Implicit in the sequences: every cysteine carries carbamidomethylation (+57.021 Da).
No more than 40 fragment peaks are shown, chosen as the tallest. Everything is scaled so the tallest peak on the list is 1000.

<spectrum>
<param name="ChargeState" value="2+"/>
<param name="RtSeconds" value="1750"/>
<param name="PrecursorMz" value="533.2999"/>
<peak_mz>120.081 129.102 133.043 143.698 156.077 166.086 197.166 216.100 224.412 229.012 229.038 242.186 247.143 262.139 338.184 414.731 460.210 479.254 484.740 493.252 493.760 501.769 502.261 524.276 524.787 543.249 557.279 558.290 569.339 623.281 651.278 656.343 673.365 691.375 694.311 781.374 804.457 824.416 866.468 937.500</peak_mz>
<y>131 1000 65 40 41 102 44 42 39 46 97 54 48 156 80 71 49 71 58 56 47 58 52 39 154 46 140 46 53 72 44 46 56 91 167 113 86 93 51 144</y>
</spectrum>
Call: KAYNTLIKD
Assignment confidence: confident
Theoretical neutral mass: 1064.5866 Da; Precursor mass error: -1.3 ppm; Intensity explained: 20%; Bonds covered: 4 of 8; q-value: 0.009; From protein: Carnitine O-acetyltransferase (CRAT, P43155); Species: Homo sapiens; Measured neutral mass: 1064.585 Da; Order not shown by the fragments: Y3-L6, K8-D9
Fragment annotation:
mz,ion
262.139,y2
460.210,b4-NH3
524.787,precursor-NH3++
673.365,b6-H2O
691.375,b6
804.457,b7
866.468,y7
937.500,y8

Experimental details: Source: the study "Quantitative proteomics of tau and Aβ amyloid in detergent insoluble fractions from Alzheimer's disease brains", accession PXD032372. Sample origin: Homo sapiens. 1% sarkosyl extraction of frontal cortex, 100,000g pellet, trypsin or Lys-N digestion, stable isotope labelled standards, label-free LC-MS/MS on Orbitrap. Sample conditions: material: frontal cortex; clinical group: Alzheimer's disease. Proteins were cut into peptides with Lys-N. Mass spectrometer Orbitrap Eclipse, fragmentation HCD.